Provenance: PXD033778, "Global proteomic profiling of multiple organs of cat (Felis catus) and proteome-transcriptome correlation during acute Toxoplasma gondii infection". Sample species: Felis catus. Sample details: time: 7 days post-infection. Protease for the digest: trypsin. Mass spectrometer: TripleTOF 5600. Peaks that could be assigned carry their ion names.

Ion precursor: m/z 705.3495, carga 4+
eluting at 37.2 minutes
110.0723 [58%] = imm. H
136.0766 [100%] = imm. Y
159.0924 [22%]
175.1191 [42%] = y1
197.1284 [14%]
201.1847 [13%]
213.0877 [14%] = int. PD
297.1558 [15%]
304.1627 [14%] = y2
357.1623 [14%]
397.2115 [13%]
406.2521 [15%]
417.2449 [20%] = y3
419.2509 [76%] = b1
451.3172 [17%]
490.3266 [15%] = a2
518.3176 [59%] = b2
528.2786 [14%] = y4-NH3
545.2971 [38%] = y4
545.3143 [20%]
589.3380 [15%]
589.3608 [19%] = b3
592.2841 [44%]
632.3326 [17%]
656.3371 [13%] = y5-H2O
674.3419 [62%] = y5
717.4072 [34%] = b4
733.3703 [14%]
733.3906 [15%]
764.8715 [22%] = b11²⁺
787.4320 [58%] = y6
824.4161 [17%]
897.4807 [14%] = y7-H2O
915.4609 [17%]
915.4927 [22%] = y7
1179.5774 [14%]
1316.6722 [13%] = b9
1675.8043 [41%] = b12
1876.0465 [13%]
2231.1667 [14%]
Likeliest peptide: (+304.21)-NVAQYNANHPDFPMQIEQLER [confident]
Mods: an iTRAQ 8-plex tag on the N-terminus
Elemental formula: C116[13C]7H188N35[15N]O38S
Precursor error: -4.3 ppm
Cleavages seen: 14 of 20
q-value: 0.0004
Precursor neutral mass: 2817.369 Da